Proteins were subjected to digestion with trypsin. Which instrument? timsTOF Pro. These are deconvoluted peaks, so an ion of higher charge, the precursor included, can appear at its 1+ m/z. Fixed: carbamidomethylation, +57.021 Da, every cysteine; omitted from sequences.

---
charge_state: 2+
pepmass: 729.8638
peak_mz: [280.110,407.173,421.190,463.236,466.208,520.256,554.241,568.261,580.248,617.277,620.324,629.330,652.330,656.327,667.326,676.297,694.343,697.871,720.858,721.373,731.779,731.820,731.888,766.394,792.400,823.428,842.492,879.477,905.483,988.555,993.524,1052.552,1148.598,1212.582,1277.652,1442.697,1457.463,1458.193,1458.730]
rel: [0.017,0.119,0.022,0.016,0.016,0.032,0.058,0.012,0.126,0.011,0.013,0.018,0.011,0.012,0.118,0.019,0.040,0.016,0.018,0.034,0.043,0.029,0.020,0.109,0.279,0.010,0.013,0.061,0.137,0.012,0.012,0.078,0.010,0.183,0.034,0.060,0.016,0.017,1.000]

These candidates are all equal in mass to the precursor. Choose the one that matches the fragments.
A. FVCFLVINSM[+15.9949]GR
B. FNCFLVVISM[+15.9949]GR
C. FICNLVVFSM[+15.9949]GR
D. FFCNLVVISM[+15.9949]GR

The answer is A, FVCFLVINSM[+15.9949]GR.

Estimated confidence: 0.99
Matched peaks: 792.400 -> y7 | 1212.582 -> y10 | 905.483 -> y8 | 580.248 -> y5 | 407.173 -> b3 | 667.326 -> b5 | 766.394 -> b6 | 1052.552 -> y9 | 879.477 -> b7 | 554.241 -> b4 | 520.256 -> internal VCFL | 421.190 -> internal CFL | 720.858 -> precursor-H2O++ | 629.330 -> y6-CH4SO | 466.208 -> y4 | 656.327 -> y11++ | 993.524 -> b8 | 988.555 -> y9-CH4SO